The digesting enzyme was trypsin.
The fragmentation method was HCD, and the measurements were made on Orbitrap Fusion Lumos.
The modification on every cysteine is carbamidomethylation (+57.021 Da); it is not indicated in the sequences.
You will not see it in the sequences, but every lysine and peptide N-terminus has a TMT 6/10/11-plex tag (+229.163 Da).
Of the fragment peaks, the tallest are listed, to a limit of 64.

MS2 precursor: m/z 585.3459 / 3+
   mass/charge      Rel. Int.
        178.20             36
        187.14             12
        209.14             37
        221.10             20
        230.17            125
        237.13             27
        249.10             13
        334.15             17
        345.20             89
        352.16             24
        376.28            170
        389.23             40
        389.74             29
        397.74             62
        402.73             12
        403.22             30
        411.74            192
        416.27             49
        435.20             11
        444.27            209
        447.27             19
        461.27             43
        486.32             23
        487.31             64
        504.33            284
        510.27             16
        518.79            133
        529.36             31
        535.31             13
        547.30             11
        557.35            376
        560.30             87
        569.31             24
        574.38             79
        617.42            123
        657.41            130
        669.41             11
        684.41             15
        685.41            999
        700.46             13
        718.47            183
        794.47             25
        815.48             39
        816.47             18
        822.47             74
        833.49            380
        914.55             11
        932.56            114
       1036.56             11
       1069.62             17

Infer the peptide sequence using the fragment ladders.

Precursor record: m/z 585.3459 | charge 3+ | neutral mass 1753.016 Da.

The y ladder begins at 19.018 (water plus a proton) and is read from the C-terminus:
y1 376.28: +357.26 = K(+229.16)
y2 504.33: +128.05 = Q
y3 617.42: +113.09 = L/I
y4 718.47: +101.05 = T
y5 833.49: +115.02 = D
y6 932.56: +99.07 = V
y7 1069.62: +137.06 = H
From the end of the y ladder to the whole peptide (MH+): 684.40 = an unassigned stretch

b series from the N-terminal end, starting value H+ (1.007):
b1 345.20: +344.19 = D with the terminal +229.16
b2 444.27: +99.07 = V
b3 557.35: +113.08 = L/I
b4 685.41: +128.06 = Q
b5 822.47: +137.06 = H
b7 1036.56: +214.09 = a mass that would fit D + V

The peptide comes out as DVLQHVDTIQK, calculated mass 1753.014 Da. These steps cannot tell L from I.

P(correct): 99%
Peak labels:
  209.14 int(HV-CO)
  230.17 intact tag
  237.13 int(HV)
  345.20 b1
  352.16 int(HVD)
  376.28 y1
  402.73 b5-H2O²⁺
  403.22 b5-NH3²⁺
  411.74 b5²⁺
  416.27 a2
  444.27 b2
  461.27 b6²⁺
  486.32 y2-H2O
  487.31 y2-NH3
  504.33 y2
  510.27 b7-NH3²⁺
  518.79 b7²⁺
  529.36 a3
  535.31 y7²⁺
  557.35 b3
  560.30 b8-H2O²⁺
  569.31 b8²⁺
  617.42 y3
  657.41 a4
  685.41 b4
  700.46 y4-H2O
  718.47 y4
  794.47 a5
  815.48 y5-H2O
  816.47 y5-NH3
  822.47 b5
  833.49 y5
  914.55 y6-H2O
  932.56 y6
  1036.56 b7
  1069.62 y7